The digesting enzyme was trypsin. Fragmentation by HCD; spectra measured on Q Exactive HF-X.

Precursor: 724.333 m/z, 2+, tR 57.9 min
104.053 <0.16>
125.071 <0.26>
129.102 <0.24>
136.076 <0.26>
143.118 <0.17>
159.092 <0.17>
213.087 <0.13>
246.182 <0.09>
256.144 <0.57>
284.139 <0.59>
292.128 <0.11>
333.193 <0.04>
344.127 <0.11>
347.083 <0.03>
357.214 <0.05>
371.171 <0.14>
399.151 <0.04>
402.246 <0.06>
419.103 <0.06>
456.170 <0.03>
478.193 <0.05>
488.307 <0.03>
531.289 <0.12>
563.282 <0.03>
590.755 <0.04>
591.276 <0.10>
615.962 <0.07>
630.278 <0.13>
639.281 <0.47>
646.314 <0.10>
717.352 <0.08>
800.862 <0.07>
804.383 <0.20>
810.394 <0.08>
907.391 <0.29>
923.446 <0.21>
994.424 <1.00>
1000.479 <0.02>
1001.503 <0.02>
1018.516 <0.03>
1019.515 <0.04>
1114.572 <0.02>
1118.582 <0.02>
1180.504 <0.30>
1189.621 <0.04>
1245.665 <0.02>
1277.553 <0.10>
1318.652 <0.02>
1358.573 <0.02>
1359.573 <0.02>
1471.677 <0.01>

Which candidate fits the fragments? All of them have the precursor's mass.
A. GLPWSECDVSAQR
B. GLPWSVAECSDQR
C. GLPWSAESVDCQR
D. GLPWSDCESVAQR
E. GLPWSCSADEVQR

Option E.

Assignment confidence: confident, 99%
Peak annotations: y3 = 402.25, y4 = 531.29, y5 = 646.31, y6 = 717.35, y7 = 804.38, y8 = 907.39, y9 = 994.42, y10 = 1180.50, y10^2 = 590.76, y11 = 1277.55, y11^2 = 639.28, y11-H2O^2 = 630.28, a2 = 143.12, int PW-CO = 256.14, int PW = 284.14, int PWS = 371.17, Imm-W = 159.09